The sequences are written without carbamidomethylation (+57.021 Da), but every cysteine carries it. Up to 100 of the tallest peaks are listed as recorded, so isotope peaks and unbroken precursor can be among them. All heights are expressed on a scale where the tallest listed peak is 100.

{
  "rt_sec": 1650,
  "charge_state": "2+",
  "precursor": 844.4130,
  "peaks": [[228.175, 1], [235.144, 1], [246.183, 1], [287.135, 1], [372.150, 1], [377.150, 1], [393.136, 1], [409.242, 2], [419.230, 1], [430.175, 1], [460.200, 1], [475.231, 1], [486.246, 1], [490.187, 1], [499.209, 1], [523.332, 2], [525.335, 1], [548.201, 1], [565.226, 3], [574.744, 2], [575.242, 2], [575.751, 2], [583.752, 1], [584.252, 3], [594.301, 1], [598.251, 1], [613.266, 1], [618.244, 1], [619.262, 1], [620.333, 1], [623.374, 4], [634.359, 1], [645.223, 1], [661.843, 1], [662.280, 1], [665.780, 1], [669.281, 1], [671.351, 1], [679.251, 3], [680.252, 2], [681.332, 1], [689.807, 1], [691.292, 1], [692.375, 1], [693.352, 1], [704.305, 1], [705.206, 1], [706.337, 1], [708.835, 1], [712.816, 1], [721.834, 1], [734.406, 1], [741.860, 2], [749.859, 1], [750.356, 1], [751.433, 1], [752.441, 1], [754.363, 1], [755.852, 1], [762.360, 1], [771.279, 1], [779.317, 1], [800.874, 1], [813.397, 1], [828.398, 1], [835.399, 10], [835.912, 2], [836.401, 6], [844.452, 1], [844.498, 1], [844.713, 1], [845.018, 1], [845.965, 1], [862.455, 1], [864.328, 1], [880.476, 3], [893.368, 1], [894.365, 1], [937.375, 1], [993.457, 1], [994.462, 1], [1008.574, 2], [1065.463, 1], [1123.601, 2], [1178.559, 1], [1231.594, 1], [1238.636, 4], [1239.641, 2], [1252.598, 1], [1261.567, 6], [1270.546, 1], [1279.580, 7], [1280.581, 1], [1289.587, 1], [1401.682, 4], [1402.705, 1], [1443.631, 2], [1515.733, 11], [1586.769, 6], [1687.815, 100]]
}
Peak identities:
y2 +VK 246.183
y3 +Y 409.242
y5 +TL 623.374
y6 +Q 751.433
y7 +E 880.476
y8 +K 1008.574
y9 +D 1123.601
y10 +D 1238.636
y11 +Y 1401.682
y12 +N 1515.733
y13 +A 1586.769
b3 +TAN 287.135
b5 +YD 565.226
b10²⁺ 583.752
b11 +L 1279.580
b12²⁺ +Y 721.834
y6-NH3 734.406
y12-NH3²⁺ 749.859
b5-NH3 548.201
b10-H2O²⁺ 574.744
b10-NH3²⁺ 575.242
b11-H2O 1261.567
b12-H2O²⁺ 712.816
b13-H2O²⁺ 762.360
parent-H2O²⁺ 835.399
parent 1687.815
y12-NH3²⁺+i 750.356
y10+i 1239.641
b11+i 1280.581
Proposed sequence: TANYDDKEQTLYVK
How sure: very high
PTMs: none | Error: +0.8 ppm | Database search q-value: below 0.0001 | Source protein: Protein Z, vitamin K-dependent plasma glycoprotein a (proza, A0A8C9XU41) | Precursor neutral mass: 1686.811 Da

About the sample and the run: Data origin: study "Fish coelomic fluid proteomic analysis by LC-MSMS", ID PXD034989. Cleaved with trypsin. Analysis was carried out on timsTOF Pro.